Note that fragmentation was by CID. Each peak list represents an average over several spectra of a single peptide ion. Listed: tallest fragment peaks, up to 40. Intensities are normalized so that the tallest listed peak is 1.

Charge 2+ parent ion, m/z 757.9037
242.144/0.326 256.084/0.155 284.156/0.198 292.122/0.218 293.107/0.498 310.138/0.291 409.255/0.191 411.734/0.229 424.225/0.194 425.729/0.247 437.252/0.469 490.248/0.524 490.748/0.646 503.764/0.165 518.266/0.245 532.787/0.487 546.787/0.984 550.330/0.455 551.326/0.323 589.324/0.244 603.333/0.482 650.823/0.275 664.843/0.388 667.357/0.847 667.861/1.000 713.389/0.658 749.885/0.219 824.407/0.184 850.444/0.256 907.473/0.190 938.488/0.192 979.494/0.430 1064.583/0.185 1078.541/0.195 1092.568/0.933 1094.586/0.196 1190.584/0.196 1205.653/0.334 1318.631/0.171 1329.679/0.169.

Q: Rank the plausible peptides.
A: SVLHIYHELIQY
P(correct): 0.99
Lower-ranked matches: none found

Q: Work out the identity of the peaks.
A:
y2 310.138
y8 1078.541
y10^2 664.843
b4 437.252
b5 550.330
b6 713.389
b7 850.444
b7^2 425.729
b8 979.494
b8^2 490.248
b9 1092.568
b9^2 546.787
b10 1205.653
b10^2 603.333
b11^2 667.357
y2-H2O 292.122
y2-NH3 293.107
a4 409.255
a9 1064.583
internal IQ 242.144
b8^2 13C 490.748
b5 13C 551.326
b11^2 13C 667.861

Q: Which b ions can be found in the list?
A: b4, b5, b6, b7, b8, b9, b10 and b11.

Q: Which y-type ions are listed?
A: y2, y8 and y10.

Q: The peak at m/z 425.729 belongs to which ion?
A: Peak m/z 425.729 -> b7^2: the first 7 residues (SVLHIYH), charge 2+.